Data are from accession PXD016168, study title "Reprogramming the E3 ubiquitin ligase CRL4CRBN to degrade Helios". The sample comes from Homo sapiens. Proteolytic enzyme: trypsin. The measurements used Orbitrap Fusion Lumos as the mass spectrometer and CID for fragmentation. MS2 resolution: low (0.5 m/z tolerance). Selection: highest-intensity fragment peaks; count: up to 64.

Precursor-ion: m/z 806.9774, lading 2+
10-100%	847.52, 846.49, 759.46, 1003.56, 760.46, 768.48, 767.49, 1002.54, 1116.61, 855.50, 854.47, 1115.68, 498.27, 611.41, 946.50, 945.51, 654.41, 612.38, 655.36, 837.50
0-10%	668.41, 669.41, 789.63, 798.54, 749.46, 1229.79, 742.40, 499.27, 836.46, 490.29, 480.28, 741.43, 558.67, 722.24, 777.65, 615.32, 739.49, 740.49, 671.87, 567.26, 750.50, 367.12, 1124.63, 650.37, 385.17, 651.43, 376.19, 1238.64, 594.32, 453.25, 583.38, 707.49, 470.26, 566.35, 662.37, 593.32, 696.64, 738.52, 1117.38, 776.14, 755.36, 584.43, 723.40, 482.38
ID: EAALILGVSPTANK[TMT6plex] [near certain]
Mods: a TMT 6/10/11-plex tag on K14
Calculated monoisotopic mass: 1611.9399 Da
Explained intensity: 45%
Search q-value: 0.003
Observed mass: 1611.940 Da
Order taken from the database: E1-L4, T11-A12
Labelled peaks:
367.12 b4-H2O
376.19 y1
385.17 b4
470.26 a5
480.28 b5-H2O
490.29 y2
498.27 b5
499.27 b5 iso1
583.38 a6
593.32 b6-H2O
611.41 b6
650.37 b7-H2O
662.37 y4
668.41 b7
739.49 a8
741.43 y5-H2O
749.46 b8-H2O
759.46 y5
767.49 b8
836.46 b9-H2O
837.50 b9-NH3
846.49 y6
854.47 b9
945.51 y7
1002.54 y8
1115.68 y9